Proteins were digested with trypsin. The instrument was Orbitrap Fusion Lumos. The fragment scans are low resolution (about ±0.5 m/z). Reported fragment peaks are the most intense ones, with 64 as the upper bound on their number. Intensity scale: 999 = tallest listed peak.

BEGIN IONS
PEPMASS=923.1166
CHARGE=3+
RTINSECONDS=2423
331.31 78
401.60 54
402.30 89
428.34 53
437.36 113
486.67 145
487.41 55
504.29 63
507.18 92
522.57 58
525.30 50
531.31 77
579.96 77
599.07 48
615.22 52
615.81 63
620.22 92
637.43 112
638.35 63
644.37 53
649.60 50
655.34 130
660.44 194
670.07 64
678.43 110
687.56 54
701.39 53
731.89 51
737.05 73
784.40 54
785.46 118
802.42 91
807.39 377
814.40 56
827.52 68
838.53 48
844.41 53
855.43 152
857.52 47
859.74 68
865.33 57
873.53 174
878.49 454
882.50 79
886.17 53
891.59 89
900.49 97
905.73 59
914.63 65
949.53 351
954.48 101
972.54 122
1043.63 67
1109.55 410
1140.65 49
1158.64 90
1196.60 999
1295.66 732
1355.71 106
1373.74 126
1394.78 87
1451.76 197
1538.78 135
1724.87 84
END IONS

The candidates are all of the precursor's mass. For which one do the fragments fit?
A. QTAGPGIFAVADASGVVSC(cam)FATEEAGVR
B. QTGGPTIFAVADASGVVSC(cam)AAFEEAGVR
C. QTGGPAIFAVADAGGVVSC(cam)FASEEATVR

B

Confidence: 99%
Fragment matches:
- 331.31: y3
- 402.30: y4
- 437.36: b9²⁺
- 525.30: b6-NH3
- 531.31: y5
- 599.07: y11²⁺
- 637.43: b7-H2O
- 655.34: b7
- 660.44: y6
- 678.43: b15-H2O²⁺
- 687.56: b15²⁺
- 737.05: b16²⁺
- 784.40: b8-H2O
- 785.46: b8-NH3
- 802.42: b8
- 807.39: y7
- 855.43: b9-H2O
- 873.53: b9
- 878.49: y8
- 949.53: y9
- 954.48: b10-H2O
- 972.54: b10
- 1043.63: b11
- 1109.55: y10
- 1140.65: b12-H2O
- 1158.64: b12
- 1196.60: y11
- 1295.66: y12
- 1355.71: b15-H2O
- 1373.74: b15
- 1394.78: y13
- 1451.76: y14
- 1538.78: y15
- 1724.87: y17